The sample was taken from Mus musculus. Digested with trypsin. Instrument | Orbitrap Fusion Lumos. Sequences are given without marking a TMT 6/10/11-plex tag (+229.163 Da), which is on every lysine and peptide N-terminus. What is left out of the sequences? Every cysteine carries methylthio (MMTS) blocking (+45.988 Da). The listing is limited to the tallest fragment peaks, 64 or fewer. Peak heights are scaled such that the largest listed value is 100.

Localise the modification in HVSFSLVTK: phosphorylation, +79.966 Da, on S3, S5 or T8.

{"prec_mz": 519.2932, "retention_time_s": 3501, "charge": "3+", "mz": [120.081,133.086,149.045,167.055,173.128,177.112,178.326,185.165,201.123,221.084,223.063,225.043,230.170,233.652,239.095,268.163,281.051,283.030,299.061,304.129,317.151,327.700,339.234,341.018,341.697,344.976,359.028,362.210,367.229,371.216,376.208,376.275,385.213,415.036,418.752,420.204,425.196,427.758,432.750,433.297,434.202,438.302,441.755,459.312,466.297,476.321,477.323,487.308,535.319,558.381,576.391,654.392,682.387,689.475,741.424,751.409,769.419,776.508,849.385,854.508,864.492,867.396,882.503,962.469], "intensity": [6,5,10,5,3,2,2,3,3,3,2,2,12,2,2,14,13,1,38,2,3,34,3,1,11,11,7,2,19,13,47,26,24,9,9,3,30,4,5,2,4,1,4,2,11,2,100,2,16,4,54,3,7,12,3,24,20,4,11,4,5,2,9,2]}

Modification site S3, peptide HVS(ph)FSLVTK. Supporting ion data: b3++ at 317.151 and y5+ at 776.508. Fit: S3, not S5. S3 accounts for y2+ at 477.323, y3+ at 576.391 and y4+ at 689.475, which T8 cannot do.

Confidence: almost certain
Fragment ions: y1+ = 376.28, y2+ = 477.32, y3+ = 576.39, y4+ = 689.48, y5+ = 776.51, b1+ = 367.23, b2+ = 466.30, b2++ = 233.65, b3++ = 317.15, b5+ = 867.40, b5++ = 434.20, y2-H2O+ = 459.31, y3-H2O+ = 558.38, b3-H3PO4+ = 535.32, b3-H3PO4++ = 268.16, b4-H3PO4+ = 682.39, b4-H3PO4++ = 341.70, b5-H3PO4+ = 769.42, b5-H2O+ = 849.39, b5-H3PO4++ = 385.21, b5-H2O++ = 425.20, b6-H3PO4+ = 882.50, b6-H2O+ = 962.47, b6-H3PO4++ = 441.76, a1+ = 339.23, a2+ = 438.30, SL-CO internal = 173.13, SL internal = 201.12, Imm-F = 120.08, cleaved tag = 230.17